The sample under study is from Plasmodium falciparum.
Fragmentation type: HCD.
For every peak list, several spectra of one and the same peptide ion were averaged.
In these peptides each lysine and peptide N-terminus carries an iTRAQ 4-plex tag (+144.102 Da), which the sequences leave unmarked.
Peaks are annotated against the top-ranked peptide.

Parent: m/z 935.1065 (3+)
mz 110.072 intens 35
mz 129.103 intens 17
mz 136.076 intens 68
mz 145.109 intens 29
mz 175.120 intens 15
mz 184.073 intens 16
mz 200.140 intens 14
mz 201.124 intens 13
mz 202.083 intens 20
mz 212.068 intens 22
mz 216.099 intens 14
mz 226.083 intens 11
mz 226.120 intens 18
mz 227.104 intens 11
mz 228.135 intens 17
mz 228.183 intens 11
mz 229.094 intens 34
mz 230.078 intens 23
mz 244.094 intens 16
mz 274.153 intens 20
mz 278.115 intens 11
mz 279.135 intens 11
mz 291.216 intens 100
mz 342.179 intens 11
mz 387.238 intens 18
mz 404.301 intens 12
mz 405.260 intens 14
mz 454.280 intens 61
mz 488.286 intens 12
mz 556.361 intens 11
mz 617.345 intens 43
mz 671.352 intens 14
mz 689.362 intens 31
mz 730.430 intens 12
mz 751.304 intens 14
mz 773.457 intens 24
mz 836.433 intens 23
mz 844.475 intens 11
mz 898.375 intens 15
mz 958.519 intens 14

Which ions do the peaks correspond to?
m/z 136.076: imm Y
m/z 145.109: cleaved tag
m/z 184.073: SN-H2O internal
m/z 200.140: NL-CO internal
m/z 202.083: SN internal
m/z 228.135: NL internal
m/z 229.094: NN internal
m/z 230.078: DN internal
m/z 274.153: b1
m/z 278.115: NY internal
m/z 291.216: y1
m/z 342.179: NNL internal
m/z 387.238: b2
m/z 454.280: y2
m/z 488.286: b3
m/z 617.345: y3
m/z 671.352: b5-H2O
m/z 689.362: b5
m/z 730.430: y4
m/z 836.433: b6
m/z 844.475: y5
m/z 958.519: y6

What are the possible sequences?
- EITSNFTSDNNNSNYNNLYYK | 0.99

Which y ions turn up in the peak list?
y1, y2, y3, y4, y5 and y6.

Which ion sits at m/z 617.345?
m/z 617.345 is due to y3, that is, the last 3 residues (YYK), charge 1+.

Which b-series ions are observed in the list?
b1, b2, b3, b5 and b6.